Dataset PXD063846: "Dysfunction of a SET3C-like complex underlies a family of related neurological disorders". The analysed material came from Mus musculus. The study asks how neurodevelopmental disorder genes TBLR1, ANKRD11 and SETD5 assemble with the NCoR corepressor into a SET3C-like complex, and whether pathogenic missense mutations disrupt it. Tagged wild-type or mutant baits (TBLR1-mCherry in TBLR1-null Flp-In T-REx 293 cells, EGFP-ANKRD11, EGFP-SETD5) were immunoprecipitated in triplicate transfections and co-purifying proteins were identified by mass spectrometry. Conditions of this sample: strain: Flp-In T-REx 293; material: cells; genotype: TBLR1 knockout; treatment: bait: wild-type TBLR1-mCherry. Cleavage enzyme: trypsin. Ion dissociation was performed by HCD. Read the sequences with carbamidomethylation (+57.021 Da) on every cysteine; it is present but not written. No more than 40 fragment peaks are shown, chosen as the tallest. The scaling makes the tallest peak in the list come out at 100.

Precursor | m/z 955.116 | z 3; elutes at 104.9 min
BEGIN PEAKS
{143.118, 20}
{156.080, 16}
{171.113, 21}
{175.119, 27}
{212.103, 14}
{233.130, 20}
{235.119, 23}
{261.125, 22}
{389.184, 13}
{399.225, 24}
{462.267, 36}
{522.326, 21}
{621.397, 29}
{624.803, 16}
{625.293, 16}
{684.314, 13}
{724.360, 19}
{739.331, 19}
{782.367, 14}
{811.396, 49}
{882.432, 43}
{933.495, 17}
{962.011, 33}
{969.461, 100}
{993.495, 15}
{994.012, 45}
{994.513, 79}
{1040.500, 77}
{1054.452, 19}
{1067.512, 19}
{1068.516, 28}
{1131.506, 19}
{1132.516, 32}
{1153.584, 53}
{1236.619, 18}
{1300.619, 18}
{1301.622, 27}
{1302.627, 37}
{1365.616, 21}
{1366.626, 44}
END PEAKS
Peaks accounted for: y9 969.461 | y10 1040.500 | y11 1153.584 | y7 811.396 | y8 882.432 | y12 iso2 1302.627 | y4 462.267 | y1 175.119 | y12 iso1 1301.622 | y6 724.360 | b10 1054.452 | y12-CH4SO 1236.619 | y12 1300.619 | int(GPG) 212.103
Candidate: [+42.0106]-WSPTGPGTNNPNANLM[+15.9949]LASASFDSTVR (prob. 0.25)